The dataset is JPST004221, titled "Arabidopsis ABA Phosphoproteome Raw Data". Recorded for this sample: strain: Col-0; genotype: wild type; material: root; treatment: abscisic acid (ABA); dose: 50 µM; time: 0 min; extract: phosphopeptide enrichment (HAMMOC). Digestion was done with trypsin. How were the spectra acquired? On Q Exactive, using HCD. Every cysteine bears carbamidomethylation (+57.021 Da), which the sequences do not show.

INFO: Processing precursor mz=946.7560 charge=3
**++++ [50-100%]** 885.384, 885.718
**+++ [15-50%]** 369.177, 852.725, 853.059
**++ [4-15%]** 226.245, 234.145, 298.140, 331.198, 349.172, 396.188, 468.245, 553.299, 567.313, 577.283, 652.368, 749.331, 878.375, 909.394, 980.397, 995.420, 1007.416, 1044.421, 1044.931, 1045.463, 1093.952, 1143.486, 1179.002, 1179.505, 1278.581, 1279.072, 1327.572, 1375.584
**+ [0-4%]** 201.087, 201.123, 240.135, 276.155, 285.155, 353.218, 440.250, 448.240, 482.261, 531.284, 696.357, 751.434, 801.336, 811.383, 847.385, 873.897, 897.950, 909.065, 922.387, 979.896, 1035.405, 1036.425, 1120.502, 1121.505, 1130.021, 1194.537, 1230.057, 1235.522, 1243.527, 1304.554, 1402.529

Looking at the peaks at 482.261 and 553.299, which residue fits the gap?
The gap equals 71.038 and corresponds to alanine (A), which has a residue mass of 71.037.

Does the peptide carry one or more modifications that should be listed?
Yes, specifically phosphorylation on S15.

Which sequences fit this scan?
LAPAEAVVEDNQKAS[Phospho]DIEEGDEVDSK [99%]

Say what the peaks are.
234.145 is y2, 240.135 is int. APA, 298.140 is int. PAE, 349.172 is y3, 353.218 is b4, 369.177 is int. APAE, 448.240 is y4, 468.245 is int. PAEAV, 482.261 is b5, 553.299 is b6, 567.313 is int. PAEAVV, 577.283 is y5, 652.368 is b7, 749.331 is y7, 751.434 is b8, 801.336 is y14^2+, 878.375 is y8, 885.384 is y24^3+, 885.718 is y24^3+ isotope, 909.065 is y25^3+, 909.394 is y25^3+ isotope, 922.387 is y16^2+, 979.896 is y17^2+, 980.397 is y17^2+ isotope, 995.420 is y18-H3PO4^2+, 1007.416 is y9, 1035.405 is y18-H2O^2+, 1044.421 is y18^2+, 1044.931 is y18^2+ isotope, 1045.463 is b19^2+, 1093.952 is y19^2+, 1120.502 is y10, 1121.505 is y10 isotope, 1130.021 is y21-H3PO4^2+, 1143.486 is y20^2+, 1179.002 is y21^2+, 1179.505 is y21^2+ isotope, 1194.537 is y22-H3PO4^2+, 1230.057 is y23-H3PO4^2+, 1235.522 is y11, 1243.527 is y22^2+, 1278.581 is y24-H3PO4^2+, 1279.072 is y24-H3PO4^2+ isotope, 1304.554 is y12-H3PO4, 1327.572 is y24^2+, 1375.584 is y13-H3PO4, 1402.529 is y12